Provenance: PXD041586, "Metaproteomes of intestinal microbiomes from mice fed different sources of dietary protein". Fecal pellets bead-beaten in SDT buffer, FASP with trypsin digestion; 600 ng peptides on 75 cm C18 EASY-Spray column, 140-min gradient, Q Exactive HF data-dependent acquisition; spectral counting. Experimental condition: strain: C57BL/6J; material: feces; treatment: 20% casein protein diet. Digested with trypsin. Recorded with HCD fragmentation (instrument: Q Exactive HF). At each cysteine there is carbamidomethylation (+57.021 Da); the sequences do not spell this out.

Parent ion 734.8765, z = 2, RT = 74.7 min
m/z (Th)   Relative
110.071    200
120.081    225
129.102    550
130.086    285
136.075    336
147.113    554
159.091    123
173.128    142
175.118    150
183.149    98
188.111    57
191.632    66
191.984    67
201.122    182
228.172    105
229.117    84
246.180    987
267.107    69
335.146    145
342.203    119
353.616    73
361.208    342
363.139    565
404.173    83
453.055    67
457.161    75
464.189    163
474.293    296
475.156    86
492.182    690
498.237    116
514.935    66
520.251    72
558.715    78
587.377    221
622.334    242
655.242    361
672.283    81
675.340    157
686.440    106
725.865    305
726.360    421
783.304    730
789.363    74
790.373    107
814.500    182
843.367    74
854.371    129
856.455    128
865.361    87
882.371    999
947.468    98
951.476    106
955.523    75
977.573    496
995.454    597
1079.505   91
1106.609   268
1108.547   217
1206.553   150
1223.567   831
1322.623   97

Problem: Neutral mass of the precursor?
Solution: (m/z − 1.00728) × 2 = 1467.738 Da.

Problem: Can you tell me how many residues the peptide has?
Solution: The peptide has 12 residues.

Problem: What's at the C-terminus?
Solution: K, lysine.

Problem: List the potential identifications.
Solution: [Gln->pyro-Glu]-QNHEYQVLLDVK, very strong

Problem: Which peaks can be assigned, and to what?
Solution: 110.071 = H immonium | 129.102 = y1-H2O | 130.086 = y1-NH3 | 136.075 = Y immonium | 147.113 = y1 | 201.122 = internal LD-CO | 228.172 = y2-H2O | 229.117 = internal LD | 246.180 = y2 | 267.107 = internal HE | 335.146 = a3 | 342.203 = internal LLD | 361.208 = y3 | 363.139 = b3 | 464.189 = a4 | 474.293 = y4 | 475.156 = b4-NH3 | 492.182 = b4 | 498.237 = b8²⁺ | 587.377 = y5 | 622.334 = y10²⁺ | 655.242 = b5 | 686.440 = y6 | 725.865 = precursor-H2O²⁺ | 726.360 = precursor-NH3²⁺ | 783.304 = b6 | 814.500 = y7 | 854.371 = a7 | 865.361 = b7-NH3 | 882.371 = b7 | 977.573 = y8 | 995.454 = b8 | 1106.609 = y9 | 1108.547 = b9 | 1206.553 = b10-NH3 | 1223.567 = b10 | 1322.623 = b11

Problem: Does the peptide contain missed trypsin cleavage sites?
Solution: Missed cleavages: none.

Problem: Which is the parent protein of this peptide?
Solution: Keratin, type I cytoskeletal 42 (Krt42, Q6IFX2, Mus musculus), residues 373 to 384; the same sequence is also encoded elsewhere (other genes: 2).

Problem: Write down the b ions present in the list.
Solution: b3, b4, b5, b6, b7, b8, b9, b10 and b11.